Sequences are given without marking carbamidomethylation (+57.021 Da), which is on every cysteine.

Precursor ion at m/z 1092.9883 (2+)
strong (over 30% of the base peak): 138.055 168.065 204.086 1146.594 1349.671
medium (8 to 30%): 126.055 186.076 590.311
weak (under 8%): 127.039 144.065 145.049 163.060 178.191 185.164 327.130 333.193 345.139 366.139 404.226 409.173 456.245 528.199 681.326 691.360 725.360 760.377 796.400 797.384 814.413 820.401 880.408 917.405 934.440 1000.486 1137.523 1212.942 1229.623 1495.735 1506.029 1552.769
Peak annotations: 333.193 = y2 +WK | 404.226 = y3 +A | 590.311 = y4 +W | 691.360 = y5 +T | 820.401 = y6 +E | 934.440 = y7 +N | 456.245 = b4 | 814.413 = b7 +TWA | 1000.486 = b8 +W | 917.405 = y7-NH3 | 725.360 = b6-H2O | 796.400 = b7-H2O | 797.384 = b7-NH3 | 185.164 = a2 | 138.055 = HexNAc fragment oxonium | 144.065 = HexNAc fragment oxonium | 168.065 = HexNAc-2H2O oxonium | 186.076 = HexNAc-H2O oxonium | 204.086 = HexNAc oxonium | 366.139 = HexHexNAc oxonium | 528.199 = Hex2HexNAc oxonium | 1146.594 = Y0 | 1349.671 = Y1 | 1495.735 = Y1+Fuc | 1552.769 = Y2 | 327.130 = int(NET-H2O) | 345.139 = int(NET)
ID: VIN(+1038.38)ETWAWK (0.90)
Modifications: an N-glycan of composition HexNAc2Hex3Fuc1 on N3; Calculated monoisotopic mass: 2183.9621 Da; Precursor error: -0.0 ppm; Bond coverage: 7 of 8; Precursor neutral mass: 2183.962 Da; Residues whose order the peaks leave open: V1-I2

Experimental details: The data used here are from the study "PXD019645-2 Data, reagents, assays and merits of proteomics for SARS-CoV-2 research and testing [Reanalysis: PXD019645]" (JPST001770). Digest: trypsin. Instrument for these spectra: Orbitrap Fusion Lumos.